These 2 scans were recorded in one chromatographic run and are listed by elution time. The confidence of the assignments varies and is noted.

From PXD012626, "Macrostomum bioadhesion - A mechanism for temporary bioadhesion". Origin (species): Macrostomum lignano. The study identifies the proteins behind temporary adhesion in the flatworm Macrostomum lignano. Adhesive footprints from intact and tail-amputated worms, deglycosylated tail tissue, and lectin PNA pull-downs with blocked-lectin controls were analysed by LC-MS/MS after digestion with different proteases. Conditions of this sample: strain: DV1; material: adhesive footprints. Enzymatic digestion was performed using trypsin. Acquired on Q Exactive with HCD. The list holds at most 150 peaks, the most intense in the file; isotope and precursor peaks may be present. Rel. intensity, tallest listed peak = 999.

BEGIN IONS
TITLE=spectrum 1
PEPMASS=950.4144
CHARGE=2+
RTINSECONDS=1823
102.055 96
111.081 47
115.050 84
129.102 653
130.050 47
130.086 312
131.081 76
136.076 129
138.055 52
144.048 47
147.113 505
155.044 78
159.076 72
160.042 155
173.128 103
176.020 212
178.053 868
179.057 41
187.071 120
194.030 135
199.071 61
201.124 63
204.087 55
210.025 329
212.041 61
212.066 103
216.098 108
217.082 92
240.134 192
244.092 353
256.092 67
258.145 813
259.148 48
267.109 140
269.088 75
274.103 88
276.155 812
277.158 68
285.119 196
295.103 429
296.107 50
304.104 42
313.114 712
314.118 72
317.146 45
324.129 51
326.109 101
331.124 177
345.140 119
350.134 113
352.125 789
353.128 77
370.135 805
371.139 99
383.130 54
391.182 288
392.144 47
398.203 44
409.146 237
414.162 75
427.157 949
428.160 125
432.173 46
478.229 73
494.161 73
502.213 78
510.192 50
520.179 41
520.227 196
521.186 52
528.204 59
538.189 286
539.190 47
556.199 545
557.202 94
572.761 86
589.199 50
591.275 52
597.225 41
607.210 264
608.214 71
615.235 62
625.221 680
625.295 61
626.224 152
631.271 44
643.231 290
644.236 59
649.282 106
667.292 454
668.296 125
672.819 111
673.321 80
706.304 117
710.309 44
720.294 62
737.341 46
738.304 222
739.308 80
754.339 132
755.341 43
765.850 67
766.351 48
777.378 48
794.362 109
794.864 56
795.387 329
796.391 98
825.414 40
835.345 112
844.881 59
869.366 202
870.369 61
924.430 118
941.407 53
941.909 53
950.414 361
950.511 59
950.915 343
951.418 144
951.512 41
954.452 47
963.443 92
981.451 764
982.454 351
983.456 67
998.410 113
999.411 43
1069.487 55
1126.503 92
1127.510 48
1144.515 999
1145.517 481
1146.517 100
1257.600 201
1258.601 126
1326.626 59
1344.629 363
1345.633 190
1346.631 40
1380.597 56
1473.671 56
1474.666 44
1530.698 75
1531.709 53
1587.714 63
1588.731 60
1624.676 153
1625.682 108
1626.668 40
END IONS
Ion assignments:
mz,ion
147.113,y1
276.155,y2
391.182,y3
520.227,y4
667.292,y5
795.387,y6
924.430,y7
981.451,y8
1144.515,y9
572.761,y9^2+
1257.600,y10
1344.629,y11
672.819,y11^2+
1473.671,y12
737.341,y12^2+
1530.698,y13
765.850,y13^2+
1587.714,y14
794.362,y14^2+
844.881,y15^2+
155.044,b2
212.066,b3
313.114,b4
370.135,b5
427.157,b6
556.199,b7
643.231,b8
1380.597,b14
1624.676,b16
129.102,y1-H2O
130.086,y1-NH3
258.145,y2-H2O
502.213,y4-H2O
649.282,y5-H2O
777.378,y6-H2O
963.443,y8-H2O
1126.503,y9-H2O
1326.626,y11-H2O
295.103,b4-H2O
352.125,b5-H2O
409.146,b6-H2O
538.189,b7-H2O
625.221,b8-H2O
738.304,b9-H2O
285.119,a4
528.204,a7
615.235,a8
941.407,p-H2O^2+
950.414,p^2+
115.050,internal-GG
131.081,internal-GT-CO
159.076,internal-GT
173.128,internal-SI-CO
187.071,internal-GE
199.071,internal-ES-H2O
201.124,internal-SI
216.098,internal-GTG
217.082,internal-ES
244.092,internal-GGE
256.092,internal-N[-17.0265]GT
274.103,internal-GES
331.124,internal-GGES
345.140,internal-TGGE
350.134,internal-YGE
392.144,internal-FED
478.229,internal-YGEK
521.186,internal-FEDE
102.055,immonium E
136.076,immonium Y
259.148,y2-H2O M+1
277.158,y2 M+1
296.107,b4-H2O M+1
314.118,b4 M+1
353.128,b5-H2O M+1
371.139,b5 M+1
428.160,b6 M+1
539.190,b7-H2O M+1
557.202,b7 M+1
626.224,b8-H2O M+1
644.236,b8 M+1
668.296,y5 M+1
673.321,y11^2+ M+1
739.308,b9-H2O M+1
766.351,y13^2+ M+1
794.864,y14^2+ M+1
796.391,y6 M+1
941.909,p-H2O^2+ M+1
950.915,p^2+ M+1
951.418,p^2+ M+2
982.454,y8 M+1
983.456,y8 M+2
1127.510,y9-H2O M+1
1145.517,y9 M+1
1146.517,y9 M+2
1258.601,y10 M+1
1345.633,y11 M+1
1346.631,y11 M+2
1474.666,y12 M+1
1531.709,y13 M+1
1625.682,b16 M+1
First choice: GN[-17.0265]GTGGESIYGEKFEDEK (prob. 0.70)

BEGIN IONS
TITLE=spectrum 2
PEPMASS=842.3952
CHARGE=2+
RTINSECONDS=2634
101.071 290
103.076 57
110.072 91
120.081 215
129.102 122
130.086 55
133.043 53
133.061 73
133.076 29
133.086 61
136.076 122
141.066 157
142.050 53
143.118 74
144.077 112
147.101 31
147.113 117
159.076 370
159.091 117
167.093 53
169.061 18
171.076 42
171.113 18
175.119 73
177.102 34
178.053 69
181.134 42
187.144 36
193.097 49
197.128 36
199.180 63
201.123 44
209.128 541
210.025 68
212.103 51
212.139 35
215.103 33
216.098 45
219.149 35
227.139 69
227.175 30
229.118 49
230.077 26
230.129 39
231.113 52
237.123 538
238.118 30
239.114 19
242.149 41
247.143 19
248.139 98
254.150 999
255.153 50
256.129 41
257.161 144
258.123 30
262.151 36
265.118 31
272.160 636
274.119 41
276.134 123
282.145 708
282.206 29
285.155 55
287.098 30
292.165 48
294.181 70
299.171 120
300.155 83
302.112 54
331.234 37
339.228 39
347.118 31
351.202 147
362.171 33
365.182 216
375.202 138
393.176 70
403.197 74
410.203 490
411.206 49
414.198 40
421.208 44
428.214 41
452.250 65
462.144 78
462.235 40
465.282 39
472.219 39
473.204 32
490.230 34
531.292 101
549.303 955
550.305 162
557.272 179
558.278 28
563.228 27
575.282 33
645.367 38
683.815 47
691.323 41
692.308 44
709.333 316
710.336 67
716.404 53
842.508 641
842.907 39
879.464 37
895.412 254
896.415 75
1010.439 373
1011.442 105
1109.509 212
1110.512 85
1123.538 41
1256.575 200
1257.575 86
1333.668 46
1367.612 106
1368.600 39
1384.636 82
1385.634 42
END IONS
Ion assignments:
mz,ion
147.113,y1
294.181,y2
351.202,y3
452.250,y4
549.303,y5
709.333,y6
895.412,y7
1010.439,y8
1109.509,y9
1256.575,y10
1384.636,y11
300.155,b2
428.214,b3
575.282,b4
129.102,y1-H2O
130.086,y1-NH3
531.292,y5-H2O
691.323,y6-H2O
692.308,y6-NH3
1367.612,y11-NH3
683.815,y11-H2O^2+
282.145,b2-H2O
410.203,b3-H2O
557.272,b4-H2O
159.076,a1
272.160,a2
215.103,internal-VD
219.149,internal-FV-CO
238.118,internal-PTG-H2O
242.149,internal-IQ
247.143,internal-FV
248.139,internal-QF-CO
256.129,internal-PTG
274.119,internal-DW-CO
276.134,internal-QF
302.112,internal-DW
347.118,internal-WC[+57.0215]
362.171,internal-FVD
375.202,internal-QFV
403.197,internal-PTGF
462.144,internal-DWC[+57.0215]
490.230,internal-QFVD
101.071,immonium Q
120.081,immonium F
133.043,immonium C(cam)
159.091,immonium W
411.206,b3-H2O M+1
550.305,y5 M+1
558.278,b4-H2O M+1
710.336,y6 M+1
896.415,y7 M+1
1011.442,y8 M+1
1110.512,y9 M+1
1257.575,y10 M+1
1385.634,y11 M+1
First choice: E[+57.0215]IQFVDWC[+57.0215]PTGFK (prob. 0.30); alternatively [+57.0215]-EIQFVDWC[+57.0215]PTGFK (prob. 0.25)
The doubt is over which residue is modified.